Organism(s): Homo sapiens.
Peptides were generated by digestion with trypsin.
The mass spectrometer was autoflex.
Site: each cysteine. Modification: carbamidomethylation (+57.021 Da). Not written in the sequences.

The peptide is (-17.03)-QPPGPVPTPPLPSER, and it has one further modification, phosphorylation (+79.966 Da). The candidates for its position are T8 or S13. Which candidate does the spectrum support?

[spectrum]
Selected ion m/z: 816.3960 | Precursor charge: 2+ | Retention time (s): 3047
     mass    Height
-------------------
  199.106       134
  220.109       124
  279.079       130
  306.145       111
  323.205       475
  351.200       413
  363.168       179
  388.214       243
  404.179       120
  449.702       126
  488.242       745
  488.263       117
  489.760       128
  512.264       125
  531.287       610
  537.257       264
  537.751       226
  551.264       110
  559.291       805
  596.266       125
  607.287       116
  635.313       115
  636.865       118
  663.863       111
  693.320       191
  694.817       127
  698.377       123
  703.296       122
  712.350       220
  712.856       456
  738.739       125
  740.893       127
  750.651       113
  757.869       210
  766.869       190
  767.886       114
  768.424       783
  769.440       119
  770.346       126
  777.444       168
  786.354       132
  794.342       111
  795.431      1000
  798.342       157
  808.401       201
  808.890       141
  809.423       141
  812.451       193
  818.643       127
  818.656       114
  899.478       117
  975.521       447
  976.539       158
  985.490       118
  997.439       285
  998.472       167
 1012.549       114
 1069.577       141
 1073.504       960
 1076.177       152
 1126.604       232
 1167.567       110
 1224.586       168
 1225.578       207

Ion evidence (y4 at 488.242, y6 at 698.377 and y7 at 795.431) fits T8, not S13. With the modification at T8, the peptide reads (-17.03)-QPPGPVPT(+79.97)PPLPSER.

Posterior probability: 99%
Ion assignments:
b3	306.145
int PGPV	351.200
b4	363.168
y4	488.242
y9-98^2	488.263
a6	531.287
y9^2	537.257
b6	559.291
y11^2	635.313
y6	698.377
y13^2	712.350
y7	795.431
y9-98	975.521
y9	1073.504
b12-17	1224.586